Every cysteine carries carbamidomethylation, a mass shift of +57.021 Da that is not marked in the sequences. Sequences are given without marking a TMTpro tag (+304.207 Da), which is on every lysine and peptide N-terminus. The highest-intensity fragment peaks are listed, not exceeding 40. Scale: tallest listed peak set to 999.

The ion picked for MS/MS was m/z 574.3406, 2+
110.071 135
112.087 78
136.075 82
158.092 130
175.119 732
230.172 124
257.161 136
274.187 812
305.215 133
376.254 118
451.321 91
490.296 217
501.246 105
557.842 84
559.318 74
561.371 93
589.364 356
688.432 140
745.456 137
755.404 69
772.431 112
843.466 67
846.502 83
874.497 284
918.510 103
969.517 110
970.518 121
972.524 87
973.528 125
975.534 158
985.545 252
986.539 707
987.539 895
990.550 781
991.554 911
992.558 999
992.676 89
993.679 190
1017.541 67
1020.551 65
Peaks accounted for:
m/z 112.087: immonium R-NH3
m/z 158.092: y1-NH3
m/z 175.119: y1
m/z 257.161: y2-NH3
m/z 274.187: y2
m/z 305.215: whole tag
m/z 376.254: b1
m/z 490.296: b2
m/z 559.318: y5
m/z 561.371: a3
m/z 589.364: b3
m/z 688.432: b4
m/z 745.456: b5
m/z 755.404: y7-NH3
m/z 772.431: y7
m/z 846.502: a6
m/z 874.497: b6
Shortlist:
1. ANVVGEVR, confident
Elemental formula: C43[13C]7H87N13[15N]2O15; Theoretical neutral mass: 1146.6682 Da; Precursor error: -1.3 ppm; Backbone bonds with an ion: 7 of 7; Source protein: Protein transport protein Sec16A (SEC16A, O15027); Residues: 629-636; Residues whose order the peaks leave open: none

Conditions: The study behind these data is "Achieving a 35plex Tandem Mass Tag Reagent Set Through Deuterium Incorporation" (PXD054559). The material is from Homo sapiens. The sample: material: cells. Peptides were generated by digestion with trypsin. Fragmentation type: HCD.